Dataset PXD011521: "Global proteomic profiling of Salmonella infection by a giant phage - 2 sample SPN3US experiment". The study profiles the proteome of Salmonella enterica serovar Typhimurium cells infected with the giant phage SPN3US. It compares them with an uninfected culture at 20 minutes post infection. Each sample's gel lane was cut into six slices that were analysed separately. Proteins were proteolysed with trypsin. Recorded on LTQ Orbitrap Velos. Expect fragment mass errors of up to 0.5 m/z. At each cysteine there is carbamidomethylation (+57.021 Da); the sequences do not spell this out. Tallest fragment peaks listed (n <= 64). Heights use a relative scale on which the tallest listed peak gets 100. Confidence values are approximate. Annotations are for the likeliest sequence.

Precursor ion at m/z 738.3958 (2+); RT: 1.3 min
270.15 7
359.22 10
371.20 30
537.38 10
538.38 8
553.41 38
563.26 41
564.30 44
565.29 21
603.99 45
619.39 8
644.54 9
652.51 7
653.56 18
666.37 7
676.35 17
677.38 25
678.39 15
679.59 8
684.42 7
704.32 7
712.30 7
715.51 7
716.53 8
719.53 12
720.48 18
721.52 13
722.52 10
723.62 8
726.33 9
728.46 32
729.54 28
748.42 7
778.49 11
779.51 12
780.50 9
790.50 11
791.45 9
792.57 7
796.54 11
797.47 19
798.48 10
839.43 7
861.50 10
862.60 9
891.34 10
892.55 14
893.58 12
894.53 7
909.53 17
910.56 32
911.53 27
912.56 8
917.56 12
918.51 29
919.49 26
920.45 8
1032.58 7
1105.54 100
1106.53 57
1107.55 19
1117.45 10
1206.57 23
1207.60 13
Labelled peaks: [(359.22, "y3 +AIR"), (619.39, "y5 +FI"), (748.42, "y6 +E"), (1105.54, "y9 +PEM"), (553.41, "y9(2+)"), (1206.57, "y10 +T"), (603.99, "y10(2+)"), (653.56, "y11(2+) +V"), (371.20, "b4"), (728.46, "b7 +PEM"), (1117.45, "b10 +EFI"), (861.50, "y7-H2O"), (839.43, "b8-H2O"), (1106.53, "y9 M+1"), (1207.60, "y10 M+1")]
Likeliest peptide: GIVTPEMEFIAIR
Estimated probability: 99%
Modified residues: none; Chemical formula: C67H110N16O19S; Error: -5.6 ppm; Explained intensity: 37%; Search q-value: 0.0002; Measured neutral mass: 1474.777 Da; Order not shown by the fragments: G1-I2, P5-M7, F9-I10, A11-R13